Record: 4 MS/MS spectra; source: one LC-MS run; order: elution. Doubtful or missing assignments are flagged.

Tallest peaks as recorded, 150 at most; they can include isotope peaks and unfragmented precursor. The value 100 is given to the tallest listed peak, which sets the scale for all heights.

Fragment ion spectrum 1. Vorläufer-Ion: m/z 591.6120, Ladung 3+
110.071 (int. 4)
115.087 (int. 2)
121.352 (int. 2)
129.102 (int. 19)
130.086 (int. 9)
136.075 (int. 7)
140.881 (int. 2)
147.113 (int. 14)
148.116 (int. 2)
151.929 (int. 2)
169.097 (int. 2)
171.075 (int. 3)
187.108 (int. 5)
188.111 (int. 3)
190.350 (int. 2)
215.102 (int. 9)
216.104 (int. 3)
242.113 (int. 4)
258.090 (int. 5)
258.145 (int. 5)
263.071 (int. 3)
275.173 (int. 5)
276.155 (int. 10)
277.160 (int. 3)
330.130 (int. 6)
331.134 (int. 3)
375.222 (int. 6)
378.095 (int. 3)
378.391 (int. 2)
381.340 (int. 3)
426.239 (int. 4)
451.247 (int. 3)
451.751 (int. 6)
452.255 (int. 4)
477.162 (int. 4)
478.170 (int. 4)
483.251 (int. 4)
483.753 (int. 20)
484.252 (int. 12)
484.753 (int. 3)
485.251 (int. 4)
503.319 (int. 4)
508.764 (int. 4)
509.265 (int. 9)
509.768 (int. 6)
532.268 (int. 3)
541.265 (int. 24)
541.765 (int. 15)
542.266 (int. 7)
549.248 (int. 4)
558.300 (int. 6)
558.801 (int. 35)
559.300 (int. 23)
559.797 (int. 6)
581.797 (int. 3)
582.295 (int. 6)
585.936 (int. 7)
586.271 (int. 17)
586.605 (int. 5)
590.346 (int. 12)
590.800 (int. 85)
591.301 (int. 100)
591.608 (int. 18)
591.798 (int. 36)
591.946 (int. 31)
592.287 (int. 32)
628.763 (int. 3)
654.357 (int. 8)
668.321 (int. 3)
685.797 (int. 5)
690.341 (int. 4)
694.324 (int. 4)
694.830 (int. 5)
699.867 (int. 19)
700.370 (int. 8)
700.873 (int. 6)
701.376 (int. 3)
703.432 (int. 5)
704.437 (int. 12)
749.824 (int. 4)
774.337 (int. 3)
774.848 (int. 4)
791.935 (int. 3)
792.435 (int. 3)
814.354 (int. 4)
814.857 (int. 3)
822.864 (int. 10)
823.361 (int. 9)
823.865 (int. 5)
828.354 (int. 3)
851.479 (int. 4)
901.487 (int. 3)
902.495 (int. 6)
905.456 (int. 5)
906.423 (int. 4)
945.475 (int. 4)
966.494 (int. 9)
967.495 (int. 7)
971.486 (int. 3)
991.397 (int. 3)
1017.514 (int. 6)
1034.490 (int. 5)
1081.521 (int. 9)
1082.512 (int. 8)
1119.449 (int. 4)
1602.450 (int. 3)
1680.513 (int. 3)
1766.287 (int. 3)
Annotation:
| m/z | ion |
|---|---|
| 110.07 | immonium H |
| 129.10 | y1-H2O |
| 130.09 | y1-NH3 |
| 136.08 | immonium Y |
| 147.11 | y1 |
| 148.12 | y1 13C |
| 258.15 | y3-NH3 |
| 275.17 | y3 |
| 542.27 | internal YQHL |
| 585.94 | parent-NH3³⁺ |
| 591.61 | parent³⁺ |
| 591.95 | parent³⁺ 13C |
| 628.76 | b10²⁺ |
| 654.36 | y6 |
| 668.32 | b6 |
| 685.80 | y12-NH3²⁺ |
| 694.32 | y12²⁺ |
| 694.83 | y12²⁺ 13C |
| 749.82 | b12²⁺ |
| 774.34 | y13²⁺ |
| 814.35 | y14-NH3²⁺ |
| 814.86 | y14-NH3²⁺ 13C |
| 822.86 | y14²⁺ |
| 823.36 | y14²⁺ 13C |
| 823.87 | y14²⁺ 13C2 |
| 828.35 | b7 |
| 945.48 | y8 |
| 991.40 | b8 |
| 1119.45 | b9 |
Match: KPC[Carbamidomethyl]GPQC[Carbamidomethyl]YQHLEGAK (confident)
Order not shown by the fragments: G4-Q6, L11-E12, G13-A14

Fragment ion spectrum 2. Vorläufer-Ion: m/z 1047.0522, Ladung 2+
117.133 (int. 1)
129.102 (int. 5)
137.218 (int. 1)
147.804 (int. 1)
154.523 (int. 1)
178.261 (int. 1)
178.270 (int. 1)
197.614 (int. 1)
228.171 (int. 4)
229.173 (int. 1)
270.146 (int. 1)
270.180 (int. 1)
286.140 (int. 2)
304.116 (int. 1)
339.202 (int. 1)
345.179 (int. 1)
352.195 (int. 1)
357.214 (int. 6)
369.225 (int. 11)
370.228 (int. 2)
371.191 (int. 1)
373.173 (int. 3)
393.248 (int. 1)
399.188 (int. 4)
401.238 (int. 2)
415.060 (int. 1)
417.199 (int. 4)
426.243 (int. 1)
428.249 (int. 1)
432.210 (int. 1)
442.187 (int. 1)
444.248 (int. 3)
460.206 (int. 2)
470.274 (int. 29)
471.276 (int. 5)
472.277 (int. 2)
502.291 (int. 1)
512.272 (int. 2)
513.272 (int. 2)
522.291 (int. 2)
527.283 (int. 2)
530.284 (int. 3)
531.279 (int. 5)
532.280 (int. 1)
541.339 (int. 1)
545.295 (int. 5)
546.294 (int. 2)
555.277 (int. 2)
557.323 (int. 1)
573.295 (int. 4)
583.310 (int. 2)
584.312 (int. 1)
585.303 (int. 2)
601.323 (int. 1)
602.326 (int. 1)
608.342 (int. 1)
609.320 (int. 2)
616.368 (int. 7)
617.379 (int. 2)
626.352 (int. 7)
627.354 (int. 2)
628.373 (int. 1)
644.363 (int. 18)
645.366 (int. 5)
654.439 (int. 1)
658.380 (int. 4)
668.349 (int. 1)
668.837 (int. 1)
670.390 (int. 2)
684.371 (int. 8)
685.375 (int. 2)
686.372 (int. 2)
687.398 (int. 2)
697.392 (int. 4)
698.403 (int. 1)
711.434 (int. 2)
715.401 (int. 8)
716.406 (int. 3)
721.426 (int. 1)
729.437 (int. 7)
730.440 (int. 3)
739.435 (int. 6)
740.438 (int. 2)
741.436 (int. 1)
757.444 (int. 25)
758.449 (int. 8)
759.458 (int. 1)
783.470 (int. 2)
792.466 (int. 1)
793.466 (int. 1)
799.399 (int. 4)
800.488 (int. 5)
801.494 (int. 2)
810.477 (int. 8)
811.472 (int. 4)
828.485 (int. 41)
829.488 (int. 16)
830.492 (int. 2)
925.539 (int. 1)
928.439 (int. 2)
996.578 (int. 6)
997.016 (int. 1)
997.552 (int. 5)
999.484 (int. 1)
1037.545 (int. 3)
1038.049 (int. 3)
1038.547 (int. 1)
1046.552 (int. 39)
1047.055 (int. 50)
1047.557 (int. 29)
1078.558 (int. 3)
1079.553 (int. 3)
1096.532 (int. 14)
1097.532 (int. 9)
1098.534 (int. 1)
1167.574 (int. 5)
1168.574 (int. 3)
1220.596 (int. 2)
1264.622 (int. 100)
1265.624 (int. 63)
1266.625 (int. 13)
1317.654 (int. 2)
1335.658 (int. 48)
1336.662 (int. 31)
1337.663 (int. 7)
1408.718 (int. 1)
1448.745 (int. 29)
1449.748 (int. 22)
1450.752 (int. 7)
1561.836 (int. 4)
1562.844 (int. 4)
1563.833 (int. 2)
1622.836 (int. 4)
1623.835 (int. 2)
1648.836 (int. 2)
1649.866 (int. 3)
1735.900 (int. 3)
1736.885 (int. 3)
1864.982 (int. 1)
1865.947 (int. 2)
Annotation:
| m/z | ion |
|---|---|
| 228.17 | b2 |
| 229.17 | b2 13C |
| 304.12 | internal ESS |
| 339.20 | b3-H2O |
| 345.18 | internal KES |
| 352.20 | y3-NH3 |
| 357.21 | b3 |
| 369.23 | y3 |
| 370.23 | y3 13C |
| 401.24 | internal SSII |
| 417.20 | internal ESSI |
| 426.24 | b4-H2O |
| 432.21 | internal KESS |
| 444.25 | b4 |
| 470.27 | y4 |
| 471.28 | y4 13C |
| 472.28 | y4 13C2 |
| 531.28 | b5 |
| 532.28 | b5 13C |
| 585.30 | y5 |
| 616.37 | a6 |
| 626.35 | b6-H2O |
| 627.35 | b6-H2O 13C |
| 644.36 | b6 |
| 645.37 | b6 13C |
| 684.37 | y6 |
| 685.38 | y6 13C |
| 739.44 | b7-H2O |
| 740.44 | b7-H2O 13C |
| 741.44 | b7-H2O 13C2 |
| 757.44 | b7 |
| 758.45 | b7 13C |
| 759.46 | b7 13C2 |
| 799.40 | y7 |
| 800.49 | a8 |
| 801.49 | a8 13C |
| 810.48 | b8-H2O |
| 828.49 | b8 |
| 829.49 | b8 13C |
| 830.49 | b8 13C2 |
| 925.54 | b9 |
| 928.44 | y8 |
| 996.58 | b10 |
| 997.02 | y19²⁺ |
| 999.48 | y9 |
| 1037.55 | parent-H2O²⁺ |
| 1038.05 | parent-H2O²⁺ 13C |
| 1038.55 | parent-H2O²⁺ 13C2 |
| 1046.55 | parent²⁺ |
| 1047.06 | parent²⁺ 13C |
| 1047.56 | parent²⁺ 13C2 |
| 1096.53 | y10 |
| 1097.53 | y10 13C |
| 1098.53 | y10 13C2 |
| 1167.57 | y11 |
| 1168.57 | y11 13C |
| 1264.62 | y12 |
| 1265.62 | y12 13C |
| 1266.63 | y12 13C2 |
| 1317.65 | y13-H2O |
| 1335.66 | y13 |
| 1336.66 | y13 13C |
| 1337.66 | y13 13C2 |
| 1448.75 | y14 |
| 1449.75 | y14 13C |
| 1450.75 | y14 13C2 |
| 1561.84 | y15 |
| 1562.84 | y15 13C |
| 1563.83 | y15 13C2 |
| 1622.84 | b16 |
| 1623.84 | b16 13C |
| 1735.90 | y17 |
Match: VKESSIIAPAPAEDVDTPPR with an M+1 precursor (confident)
Order not shown by the fragments: P18-R20

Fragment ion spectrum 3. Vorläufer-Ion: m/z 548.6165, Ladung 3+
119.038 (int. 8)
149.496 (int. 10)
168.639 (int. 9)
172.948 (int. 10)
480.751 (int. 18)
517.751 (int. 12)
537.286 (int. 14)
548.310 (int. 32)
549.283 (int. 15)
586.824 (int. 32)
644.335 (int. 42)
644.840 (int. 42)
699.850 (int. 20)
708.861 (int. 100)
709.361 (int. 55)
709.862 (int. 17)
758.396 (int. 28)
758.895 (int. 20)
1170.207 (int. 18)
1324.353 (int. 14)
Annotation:
| m/z | ion |
|---|---|
| 480.75 | y8²⁺ |
| 537.29 | y9²⁺ |
| 586.82 | y10²⁺ |
| 644.34 | y11²⁺ |
| 644.84 | y11²⁺ 13C |
| 699.85 | y12-H2O²⁺ |
| 708.86 | y12²⁺ |
| 709.36 | y12²⁺ 13C |
| 709.86 | y12²⁺ 13C2 |
| 758.40 | y13²⁺ |
| 758.90 | y13²⁺ 13C |
Match: GAVEDVISRN[Deamidated]EIQGR (leaning); alternatively GAVEDVISRNEIQ[Deamidated]GR (doubtful)

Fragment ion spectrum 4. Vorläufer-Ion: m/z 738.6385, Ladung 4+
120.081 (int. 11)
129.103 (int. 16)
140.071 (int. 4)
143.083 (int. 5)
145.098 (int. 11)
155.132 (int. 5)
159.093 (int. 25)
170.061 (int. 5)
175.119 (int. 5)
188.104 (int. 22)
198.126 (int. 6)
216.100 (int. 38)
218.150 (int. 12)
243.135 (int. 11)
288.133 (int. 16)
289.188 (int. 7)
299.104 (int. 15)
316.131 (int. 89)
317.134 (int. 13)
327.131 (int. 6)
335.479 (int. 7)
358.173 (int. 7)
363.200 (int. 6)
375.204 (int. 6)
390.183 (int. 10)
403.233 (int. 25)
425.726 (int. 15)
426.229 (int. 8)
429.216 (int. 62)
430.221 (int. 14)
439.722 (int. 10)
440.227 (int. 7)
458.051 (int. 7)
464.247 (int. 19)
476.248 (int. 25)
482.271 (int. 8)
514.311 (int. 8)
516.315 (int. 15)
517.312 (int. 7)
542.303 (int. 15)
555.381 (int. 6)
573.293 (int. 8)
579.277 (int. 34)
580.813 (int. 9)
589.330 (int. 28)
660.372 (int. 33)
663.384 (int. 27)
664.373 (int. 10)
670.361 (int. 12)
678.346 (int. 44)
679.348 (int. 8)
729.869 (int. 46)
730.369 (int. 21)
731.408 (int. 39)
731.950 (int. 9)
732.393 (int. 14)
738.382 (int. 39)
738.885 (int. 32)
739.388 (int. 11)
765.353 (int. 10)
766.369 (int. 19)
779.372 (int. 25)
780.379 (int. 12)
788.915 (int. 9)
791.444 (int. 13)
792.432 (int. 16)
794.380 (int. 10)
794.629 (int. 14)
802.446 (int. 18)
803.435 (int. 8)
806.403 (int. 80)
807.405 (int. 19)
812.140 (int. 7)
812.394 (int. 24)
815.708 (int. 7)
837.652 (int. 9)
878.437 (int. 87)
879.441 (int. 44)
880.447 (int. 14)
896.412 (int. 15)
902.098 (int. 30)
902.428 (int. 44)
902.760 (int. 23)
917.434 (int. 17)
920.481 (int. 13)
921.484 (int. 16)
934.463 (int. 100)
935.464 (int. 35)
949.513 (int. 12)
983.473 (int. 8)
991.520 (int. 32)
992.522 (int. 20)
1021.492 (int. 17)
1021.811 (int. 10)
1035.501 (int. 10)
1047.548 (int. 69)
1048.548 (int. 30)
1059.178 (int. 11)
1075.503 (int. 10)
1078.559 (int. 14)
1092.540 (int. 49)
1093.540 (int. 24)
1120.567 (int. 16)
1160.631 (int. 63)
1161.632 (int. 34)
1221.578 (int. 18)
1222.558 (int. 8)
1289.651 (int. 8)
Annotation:
| m/z | ion |
|---|---|
| 120.08 | immonium F |
| 129.10 | y1-H2O |
| 145.10 | y3²⁺ |
| 218.15 | y2 |
| 289.19 | y3 |
| 403.23 | y4 |
| 516.32 | y5 |
| 663.38 | y6 |
| 766.37 | y14-NH3²⁺ |
| 791.44 | y7 |
| 920.48 | y8 |
| 1021.49 | y18²⁺ |
| 1035.50 | y9 |
| 1075.50 | y10-NH3 |
| 1092.54 | y10 |
| 1093.54 | y10 13C |
| 1221.58 | y11 |
| 1289.65 | y23-NH3²⁺ |
Match: SRIQVRLGEHNIDVLEGN[Deamidated]EQFINAAK (leaning); alternatively SRIQVRLGEHNIDVLEGNEQ[Deamidated]FINAAK (doubtful)

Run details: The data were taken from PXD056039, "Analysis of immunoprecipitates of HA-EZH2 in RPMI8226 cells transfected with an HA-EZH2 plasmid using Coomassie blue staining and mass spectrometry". The sample is from Homo sapiens. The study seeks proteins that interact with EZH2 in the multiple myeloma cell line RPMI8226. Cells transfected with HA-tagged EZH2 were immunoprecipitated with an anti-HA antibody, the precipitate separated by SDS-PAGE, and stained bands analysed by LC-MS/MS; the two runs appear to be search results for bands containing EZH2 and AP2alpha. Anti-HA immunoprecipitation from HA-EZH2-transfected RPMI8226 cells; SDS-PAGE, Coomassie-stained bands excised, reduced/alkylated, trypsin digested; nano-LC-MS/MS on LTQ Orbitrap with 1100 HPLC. Proteolysis: trypsin. Recorded with HCD fragmentation (instrument: LTQ Orbitrap).